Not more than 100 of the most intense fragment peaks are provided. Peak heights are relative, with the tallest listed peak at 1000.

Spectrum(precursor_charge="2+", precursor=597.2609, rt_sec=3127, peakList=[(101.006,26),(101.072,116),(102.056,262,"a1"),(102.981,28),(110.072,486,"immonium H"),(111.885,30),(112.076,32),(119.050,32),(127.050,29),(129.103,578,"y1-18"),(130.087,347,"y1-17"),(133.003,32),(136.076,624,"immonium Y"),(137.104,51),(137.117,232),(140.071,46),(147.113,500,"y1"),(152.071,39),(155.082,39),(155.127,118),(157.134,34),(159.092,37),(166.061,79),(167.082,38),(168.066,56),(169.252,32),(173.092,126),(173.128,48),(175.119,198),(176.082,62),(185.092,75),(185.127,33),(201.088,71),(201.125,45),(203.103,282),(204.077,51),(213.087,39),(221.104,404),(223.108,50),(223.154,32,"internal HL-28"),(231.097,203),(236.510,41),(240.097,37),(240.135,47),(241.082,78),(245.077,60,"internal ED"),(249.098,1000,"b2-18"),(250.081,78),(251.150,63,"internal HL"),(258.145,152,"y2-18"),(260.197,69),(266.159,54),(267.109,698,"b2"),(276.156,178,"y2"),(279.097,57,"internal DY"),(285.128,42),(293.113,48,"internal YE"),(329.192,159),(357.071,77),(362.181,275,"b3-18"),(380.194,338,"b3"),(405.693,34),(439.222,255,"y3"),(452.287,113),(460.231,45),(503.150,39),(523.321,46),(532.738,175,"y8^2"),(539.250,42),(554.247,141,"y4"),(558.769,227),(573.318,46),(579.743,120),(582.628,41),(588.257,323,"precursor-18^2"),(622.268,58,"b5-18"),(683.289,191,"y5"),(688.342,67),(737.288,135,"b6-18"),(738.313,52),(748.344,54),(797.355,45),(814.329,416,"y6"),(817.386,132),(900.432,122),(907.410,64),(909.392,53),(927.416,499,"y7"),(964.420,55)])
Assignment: EHLMEDYEK, 0.99
PTMs: none
Error: +0.2 ppm
Intensity explained: 62%
Backbone bonds with an ion: 8 of 8
Protein's organism: Homo sapiens
Precursor neutral mass: 1192.507 Da

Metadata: The sample was sourced from Homo sapiens. Experimental condition: material: prostate tissue, FFPE radical prostatectomy; method: Super-SILAC spike-in standard, Q Exactive; extract: whole cell protein extract, FASP digest, SAX fractionation. Fragmentation | HCD.